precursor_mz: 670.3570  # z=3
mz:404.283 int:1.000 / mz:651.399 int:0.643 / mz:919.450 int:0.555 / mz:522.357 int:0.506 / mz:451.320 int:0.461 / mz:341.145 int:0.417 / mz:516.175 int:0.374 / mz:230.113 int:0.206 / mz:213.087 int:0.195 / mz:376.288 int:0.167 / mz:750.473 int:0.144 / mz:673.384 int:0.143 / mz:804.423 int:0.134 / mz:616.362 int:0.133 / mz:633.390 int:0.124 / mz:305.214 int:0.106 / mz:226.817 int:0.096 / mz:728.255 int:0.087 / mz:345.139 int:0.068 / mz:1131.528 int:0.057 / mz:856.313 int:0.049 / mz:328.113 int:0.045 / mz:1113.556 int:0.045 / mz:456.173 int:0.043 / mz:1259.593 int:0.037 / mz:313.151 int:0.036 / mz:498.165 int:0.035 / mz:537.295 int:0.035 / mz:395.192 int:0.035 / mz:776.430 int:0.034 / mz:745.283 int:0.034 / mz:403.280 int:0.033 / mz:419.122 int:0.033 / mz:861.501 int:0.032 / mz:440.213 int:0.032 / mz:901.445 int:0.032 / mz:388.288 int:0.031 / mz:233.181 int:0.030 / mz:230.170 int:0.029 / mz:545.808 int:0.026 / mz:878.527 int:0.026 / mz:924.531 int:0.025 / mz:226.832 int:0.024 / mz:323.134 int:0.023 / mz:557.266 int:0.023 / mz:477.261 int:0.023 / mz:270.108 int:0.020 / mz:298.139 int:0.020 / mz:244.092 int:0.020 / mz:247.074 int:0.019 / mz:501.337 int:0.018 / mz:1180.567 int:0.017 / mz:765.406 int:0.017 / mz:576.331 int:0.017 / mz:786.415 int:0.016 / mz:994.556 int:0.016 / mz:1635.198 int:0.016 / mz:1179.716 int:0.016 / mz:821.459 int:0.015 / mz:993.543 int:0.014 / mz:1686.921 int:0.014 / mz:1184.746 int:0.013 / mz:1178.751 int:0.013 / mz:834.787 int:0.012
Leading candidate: (tmtpro)-VPN(deam)GMDPDQVEAK(tmtpro), 99%
Elemental formula: C74[13C]14H143N17[15N]4O29S | Theoretical neutral mass: 2008.0432 Da | Error: +3.0 ppm | Bonds covered: 12 of 12 | Protein's organism: Bdellovibrio bacteriovorus | Neutral mass: 2008.049 Da | Order taken from the database: none
Peaks accounted for: 451.320 [y1] | 522.357 [y2] | 651.399 [y3] | 750.473 [y4] | 878.527 [y5] | 993.543 [y6] | 545.808 [y7²⁺] | 404.283 [b1] | 501.337 [b2] | 616.362 [b3] | 673.384 [b4] | 804.423 [b5] | 919.450 [b6] | 1131.528 [b8] | 1259.593 [b9] | 633.390 [y3-H2O] | 861.501 [y5-NH3] | 537.295 [y7-NH3²⁺] | 786.415 [b5-H2O] | 901.445 [b6-H2O] | 376.288 [a1] | 776.430 [a5] | 213.087 [internal PN(deam)] | 244.092 [internal DQ] | 247.074 [internal MD] | 270.108 [internal PN(deam)G] | 328.113 [internal DPD] | 341.145 [internal PDQ] | 419.122 [internal N(deam)GMD] | 440.213 [internal PDQV] | 456.173 [internal DPDQ] | 516.175 [internal PN(deam)GMD] | 305.214 [intact tag]

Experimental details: Cleaved with trypsin. The data come from Orbitrap Fusion Lumos.